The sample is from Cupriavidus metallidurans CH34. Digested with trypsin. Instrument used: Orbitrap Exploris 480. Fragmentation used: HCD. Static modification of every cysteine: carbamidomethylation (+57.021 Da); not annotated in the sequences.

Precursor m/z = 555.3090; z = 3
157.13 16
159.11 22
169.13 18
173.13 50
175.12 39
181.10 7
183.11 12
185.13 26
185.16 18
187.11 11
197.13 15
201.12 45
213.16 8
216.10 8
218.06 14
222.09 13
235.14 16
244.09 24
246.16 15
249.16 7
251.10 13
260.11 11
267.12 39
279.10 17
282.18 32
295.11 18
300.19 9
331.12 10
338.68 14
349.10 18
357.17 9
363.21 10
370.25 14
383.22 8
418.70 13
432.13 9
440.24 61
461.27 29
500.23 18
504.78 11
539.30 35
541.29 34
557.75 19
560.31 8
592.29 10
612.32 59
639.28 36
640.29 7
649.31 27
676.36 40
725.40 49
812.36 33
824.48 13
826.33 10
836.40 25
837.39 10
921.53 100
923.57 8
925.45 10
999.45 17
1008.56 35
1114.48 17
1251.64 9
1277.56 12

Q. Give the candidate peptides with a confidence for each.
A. LSVLDQSPVIAGHTAR
Estimated probability: 99%

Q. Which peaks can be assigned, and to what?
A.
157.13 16 internal IA-CO
159.11 22 internal SV-CO
169.13 18 internal PV-CO
173.13 50 a2
175.12 39 y1
181.10 7 unknown
183.11 12 b2-H2O
185.13 26 internal IA
185.16 18 internal VL-CO
187.11 11 internal SV
197.13 15 internal PV
201.12 45 b2
213.16 8 internal VL
216.10 8 internal QS
218.06 14 unknown
222.09 13 unknown
235.14 16 unknown
244.09 24 internal DQ
246.16 15 y2
249.16 7 unknown
251.10 13 unknown
260.11 11 unknown
267.12 39 unknown
279.10 17 unknown
282.18 32 b3-H2O
295.11 18 unknown
300.19 9 b3
331.12 10 internal DQS
338.68 14 unknown
349.10 18 unknown
357.17 9 internal LDQ
363.21 10 y7 2+
370.25 14 unknown
383.22 8 unknown
418.70 13 unknown
432.13 9 unknown
440.24 61 unknown
461.27 29 y9 2+
500.23 18 unknown
504.78 11 y10 2+
539.30 35 unknown
541.29 34 y5
557.75 19 unknown
560.31 8 unknown
592.29 10 unknown
612.32 59 y6
639.28 36 unknown
640.29 7 unknown
649.31 27 unknown
676.36 40 unknown
725.40 49 y7
812.36 33 unknown
824.48 13 y8
826.33 10 unknown
836.40 25 unknown
837.39 10 unknown
921.53 100 y9
923.57 8 unknown
925.45 10 unknown
999.45 17 unknown
1008.56 35 y10
1114.48 17 unknown
1251.64 9 y12
1277.56 12 unknown
Probable co-eluting peptide: MYVCGMTVYDYCHVGHAR, charge 4, m/z 555.49; its peaks: b2 295.11, y3 383.22, y4 440.24, y5 539.30, y6 676.36, y7 836.40, y8 999.45, y9 1114.48